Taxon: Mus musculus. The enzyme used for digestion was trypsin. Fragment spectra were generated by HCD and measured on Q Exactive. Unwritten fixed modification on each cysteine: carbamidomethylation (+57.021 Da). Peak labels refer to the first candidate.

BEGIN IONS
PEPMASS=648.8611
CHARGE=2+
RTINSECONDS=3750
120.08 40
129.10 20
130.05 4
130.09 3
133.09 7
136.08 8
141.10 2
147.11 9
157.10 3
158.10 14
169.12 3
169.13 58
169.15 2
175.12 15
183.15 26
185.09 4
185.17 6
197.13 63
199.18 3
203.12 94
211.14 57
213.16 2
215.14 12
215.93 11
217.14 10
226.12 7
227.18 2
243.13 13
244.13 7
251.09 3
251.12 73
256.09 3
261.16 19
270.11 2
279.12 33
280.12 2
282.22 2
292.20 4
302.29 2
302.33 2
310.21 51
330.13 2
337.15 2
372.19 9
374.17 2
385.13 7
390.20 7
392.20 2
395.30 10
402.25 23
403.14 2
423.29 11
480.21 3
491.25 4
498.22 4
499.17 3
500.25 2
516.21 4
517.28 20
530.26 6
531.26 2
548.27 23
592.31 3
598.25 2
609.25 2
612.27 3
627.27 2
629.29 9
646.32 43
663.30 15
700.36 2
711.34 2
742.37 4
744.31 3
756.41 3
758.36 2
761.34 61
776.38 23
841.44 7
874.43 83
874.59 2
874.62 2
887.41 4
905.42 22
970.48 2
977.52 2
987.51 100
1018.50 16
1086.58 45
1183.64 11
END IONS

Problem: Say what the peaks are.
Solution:
130.05	y1-NH3
169.13	internal PV-CO
183.15	a2
185.17	internal VL-CO
197.13	internal PV
199.18	internal LL-CO
211.14	b2
213.16	internal VL
227.18	internal LL
282.22	a3
292.20	b3-H2O
310.21	b3
395.30	a4
402.25	y3
423.29	b4
500.25	y4-NH3
517.28	y4
592.31	y10^2
629.29	y5-NH3
646.32	y5
744.31	y6-NH3
761.34	y6
874.43	y7
970.48	y8-NH3
987.51	y8
1086.58	y9
1183.64	y10

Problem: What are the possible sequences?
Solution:
  LPVLLDEDRVQ | 99%

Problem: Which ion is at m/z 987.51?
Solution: m/z: 987.51 | Ion: y8 | Description: the last 8 residues (LLDEDRVQ), charge 1+